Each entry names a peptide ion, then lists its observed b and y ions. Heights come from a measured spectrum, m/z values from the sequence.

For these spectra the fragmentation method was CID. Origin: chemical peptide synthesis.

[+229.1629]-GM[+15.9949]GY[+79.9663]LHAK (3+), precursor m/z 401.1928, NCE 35
147.1128 1298 y1
178.1080 520 y3^2
218.1499 3507 y2
234.6501 1688 y4^2
287.1917 3507 b1
355.2088 6880 y3
356.1649 3247 y5^2
384.6757 8573 y6^2
434.2271 2467 b2
458.1934 390 y7^2
468.2929 10000 y4
491.2485 8833 b3
492.7142 9353 b6^2
528.2328 3507 b7^2
711.3226 649 y5
734.2782 2467 b4
768.3440 1169 y6
847.3622 520 b5

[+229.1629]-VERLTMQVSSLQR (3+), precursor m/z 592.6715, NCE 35
175.1190 1000 y1
252.1505 250 y4^2
303.1775 500 y2
307.6948 1250 b3^2
329.2386 750 b1
414.7607 500 b5^2
416.2616 1000 y3
458.2812 2000 b2
480.2809 1000 b6^2
503.2936 2250 y4
544.3102 3999 b7^2
593.8444 250 b8^2
637.3604 3750 b9^2
659.8666 1500 y11^2
680.8765 8501 b10^2
689.3940 4250 y6
724.3879 1750 y12^2
737.4185 3999 b11^2
801.4478 10000 b12^2
817.4526 2749 y7
948.4931 1250 y8
959.5546 250 b6
1049.5408 750 y9
1087.6132 500 b7
1162.6249 750 y10

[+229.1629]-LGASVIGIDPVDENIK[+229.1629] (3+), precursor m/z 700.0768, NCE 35
343.2543 208 b1
376.2757 10000 y1
400.2757 208 b2
424.2398 208 y5^2
471.3128 3126 b3
473.7740 625 y6^2
489.3598 3126 y2
522.3004 7503 y7^2
558.3448 417 b4
579.8138 3334 y8^2
603.4027 2500 y3
636.3558 417 y9^2
657.4133 4166 b5
664.8666 2291 y10^2
721.4086 834 y11^2
732.4453 1459 y4
770.4974 4791 b6
827.5188 4166 b7
847.4723 3334 y5
849.9774 208 y14^2
940.6029 6251 b8
1043.5934 4166 y7
1055.6299 6251 b9
1158.6204 1250 y8
1251.7510 625 b11

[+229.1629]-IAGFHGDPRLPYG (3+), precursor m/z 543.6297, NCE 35
336.1554 200 y3
343.2543 400 b1
378.2237 2000 b5^2
406.7345 1100 b6^2
414.2914 500 b2
449.2395 200 y4
464.2479 10000 b7^2
471.3128 800 b3
506.2540 1100 y9^2
512.7743 400 b8^2
590.8249 900 b9^2
618.3813 4099 b4
647.3669 600 b10^2
702.3933 9702 y6
817.4203 200 y7
874.4418 800 y8
927.4886 300 b7

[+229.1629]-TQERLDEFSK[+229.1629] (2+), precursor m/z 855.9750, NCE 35
331.2179 300 b1
376.2757 800 y1
459.2765 300 b2
463.3078 800 y2
486.7692 200 b6^2
551.2905 100 b7^2
562.3191 1200 y7^2
588.3190 1100 b3
610.3762 3000 y3
626.8404 100 y8^2
668.3408 100 b9^2
690.8697 200 y9^2
739.4188 8501 y4
744.4202 900 b4
967.5298 1200 y6
972.5312 10000 b6
1101.5737 2100 b7
1123.6309 1400 y7
1248.6422 500 b8
1252.6735 200 y8
1335.6742 600 b9
1380.7321 200 y9

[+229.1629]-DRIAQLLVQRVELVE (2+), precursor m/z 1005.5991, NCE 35
345.1971 425 b1
501.2982 425 b2
520.3267 425 b7^2
633.8902 425 b9^2
685.4194 213 b4
711.9407 1064 b10^2
744.4250 638 y6
761.4750 638 b11^2
813.4780 425 b5
825.9963 3191 b12^2
833.5042 5317 y14^2
872.4836 425 y7
882.5383 1702 b13^2
926.5621 851 b6
932.0725 10000 b14^2
971.5520 425 y8
1039.6461 638 b7
1084.6361 425 y9
1138.7146 638 b8
1197.7201 425 y10
1266.7732 425 b9
1325.7787 213 y11
1396.8158 851 y12
1509.8999 638 y13

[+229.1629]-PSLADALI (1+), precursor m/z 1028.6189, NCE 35
414.2550 600 b2
527.3391 1000 b3
598.3762 1300 b4
615.3712 200 y6
713.4031 10000 b5
784.4402 6401 b6
897.5243 8398 b7

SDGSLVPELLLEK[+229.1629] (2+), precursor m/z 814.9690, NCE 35
376.2757 1000 y1
460.2038 200 b5
505.3183 700 y2
535.8365 400 y7^2
559.2722 1600 b6
585.3708 300 y8^2
618.4024 900 y3
641.9128 200 y9^2
656.3250 100 b7
685.4288 200 y10^2
713.9396 300 y11^2
731.4865 800 y4
771.4531 400 y12^2
785.3676 400 b8
844.5705 300 y5
898.4517 400 b9
973.6131 100 y6
1011.5357 400 b10
1070.6659 10000 y7
1124.6198 400 b11
1169.7343 600 y8
1253.6624 500 b12

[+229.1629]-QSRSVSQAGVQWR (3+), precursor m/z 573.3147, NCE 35
175.1190 900 y1
301.1846 1400 b3^2
323.1770 200 y5^2
344.7006 1400 b4^2
358.2288 700 b1
361.1983 700 y2
394.2348 300 b5^2
422.7249 100 y7^2
437.7508 900 b6^2
445.2608 500 b2
466.2408 500 y8^2
489.2568 1400 y3
501.7801 2500 b7^2
537.2987 5601 b8^2
559.2911 3899 y10^2
565.8094 2000 b9^2
588.3253 700 y4
601.3619 1899 b3
615.3436 4299 b10^2
637.3416 400 y11^2
645.3467 3000 y5
679.3729 10000 b11^2
680.8577 2200 y12^2
688.3940 700 b4
716.3839 3101 y6
772.4125 4099 b12^2
787.4623 400 b5
844.4424 800 y7
874.4944 400 b6
931.4744 900 y8
1030.5428 700 y9
1073.5901 100 b8
1117.5748 400 y10
1229.6799 200 b10
1357.7385 100 b11

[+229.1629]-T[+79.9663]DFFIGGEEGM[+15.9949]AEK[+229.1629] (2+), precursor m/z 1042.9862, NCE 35
376.2757 3915 y1
411.1842 1957 b1
505.3183 870 y2
526.2112 5109 b2
576.3555 1413 y3
576.7739 652 y9^2
673.2796 2174 b3
706.8501 109 y11^2
723.3909 652 y4
780.4123 4023 y5
820.3480 4456 b4
837.8978 979 y13^2
909.4549 3370 y6
933.4321 10000 b5
990.4535 4565 b6
1047.4750 217 b7
1095.5189 2282 y8
1152.5404 9459 y9
1176.5176 2391 b8
1265.6245 3915 y10
1305.5602 3697 b9
1362.5817 543 b10
1412.6929 2718 y11
1509.6171 652 b11
1559.7614 5759 y12
1580.6542 217 b12
1674.7882 3044 y13
1709.6968 1848 b13